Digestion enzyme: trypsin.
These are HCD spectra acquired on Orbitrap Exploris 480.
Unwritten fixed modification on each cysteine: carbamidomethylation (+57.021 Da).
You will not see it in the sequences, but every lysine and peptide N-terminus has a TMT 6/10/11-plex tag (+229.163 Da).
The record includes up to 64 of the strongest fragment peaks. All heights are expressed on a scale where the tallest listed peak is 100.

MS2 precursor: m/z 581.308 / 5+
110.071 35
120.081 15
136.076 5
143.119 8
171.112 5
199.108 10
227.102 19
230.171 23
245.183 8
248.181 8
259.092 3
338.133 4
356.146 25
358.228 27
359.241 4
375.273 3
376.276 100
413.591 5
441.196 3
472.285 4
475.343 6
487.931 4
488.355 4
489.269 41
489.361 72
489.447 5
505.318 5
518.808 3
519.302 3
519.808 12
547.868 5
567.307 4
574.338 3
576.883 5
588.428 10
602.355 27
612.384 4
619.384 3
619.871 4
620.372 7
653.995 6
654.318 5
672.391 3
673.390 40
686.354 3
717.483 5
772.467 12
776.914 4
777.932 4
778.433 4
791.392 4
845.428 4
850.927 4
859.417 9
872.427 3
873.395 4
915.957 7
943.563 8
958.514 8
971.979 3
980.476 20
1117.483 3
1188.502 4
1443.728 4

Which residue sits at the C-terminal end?
K, that is, lysine.

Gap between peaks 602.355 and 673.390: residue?
For a gap of 71.035, the match is alanine (A), with residue mass 71.037.

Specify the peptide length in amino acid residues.
21 amino acid residues.

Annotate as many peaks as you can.
y1 376.276 | y2 489.361 | y2++ 245.183 | y3 588.428 | y4 717.483 | y4++ 359.241 | y6 943.563 | y6++ 472.285 | b1 358.228 | b2 489.269 | b3 602.355 | b4 673.390 | b5 772.467 | b7 958.514 | b11 1443.728 | b13++ 859.417 | b14++ 915.957 | b15++ 980.476 | b15+++ 653.995 | b16+++ 686.354 | y11-H2O++ 778.433 | b15-NH3++ 971.979 | internal AV-CO 143.119 | internal AV 171.112 | internal EP-CO 199.108 | internal EP 227.102 | internal EE 259.092 | internal EPE-H2O 338.133 | internal EPE 356.146 | immonium H 110.071 | whole tag 230.171

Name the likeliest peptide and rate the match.
QMIAVADENQNHHLEPEEVLK, 99%

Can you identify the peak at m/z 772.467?
m/z 772.467 is due to b5, that is, the first 5 residues (QMIAV), charge 1+.

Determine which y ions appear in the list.
y1, y2, y3, y4 and y6.

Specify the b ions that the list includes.
b1, b2, b3, b4, b5, b7, b11, b13, b14, b15 and b16.